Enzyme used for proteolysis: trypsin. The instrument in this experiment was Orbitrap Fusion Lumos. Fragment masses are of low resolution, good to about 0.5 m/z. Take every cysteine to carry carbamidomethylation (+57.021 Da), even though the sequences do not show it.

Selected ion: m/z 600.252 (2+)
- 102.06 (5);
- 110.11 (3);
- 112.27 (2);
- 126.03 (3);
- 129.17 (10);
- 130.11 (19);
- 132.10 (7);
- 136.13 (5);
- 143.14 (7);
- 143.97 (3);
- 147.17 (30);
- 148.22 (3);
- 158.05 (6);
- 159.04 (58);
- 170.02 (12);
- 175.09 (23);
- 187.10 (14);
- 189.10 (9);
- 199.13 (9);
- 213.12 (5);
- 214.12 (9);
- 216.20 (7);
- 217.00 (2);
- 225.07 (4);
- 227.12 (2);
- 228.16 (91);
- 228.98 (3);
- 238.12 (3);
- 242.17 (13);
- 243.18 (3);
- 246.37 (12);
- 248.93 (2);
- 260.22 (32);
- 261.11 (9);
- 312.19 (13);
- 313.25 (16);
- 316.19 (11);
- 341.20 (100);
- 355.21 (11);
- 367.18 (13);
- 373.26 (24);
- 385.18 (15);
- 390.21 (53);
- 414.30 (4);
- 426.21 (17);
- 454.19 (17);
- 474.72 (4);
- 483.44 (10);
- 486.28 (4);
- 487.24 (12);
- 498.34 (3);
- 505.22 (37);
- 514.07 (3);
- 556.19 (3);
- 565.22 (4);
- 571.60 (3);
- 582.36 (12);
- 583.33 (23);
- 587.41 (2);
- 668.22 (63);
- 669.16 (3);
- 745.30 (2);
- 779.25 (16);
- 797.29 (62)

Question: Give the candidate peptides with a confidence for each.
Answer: ESWEYDSGAR (0.99)

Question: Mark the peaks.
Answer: a1 102.06; imm Y 136.13; y1-NH3 158.05; imm W 159.04; y1 175.09; a2 189.10; b2-H2O 199.13; y2-H2O 228.16; y4-NH3 373.26; b3-H2O 385.18; y4 390.21; y5-H2O 487.24; y5 505.22; y6 668.22; y6 isotope 669.16; y7 797.29

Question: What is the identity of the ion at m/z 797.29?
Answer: The ion at m/z 797.29 is y7, corresponding to the last 7 residues (EYDSGAR), charge 1+.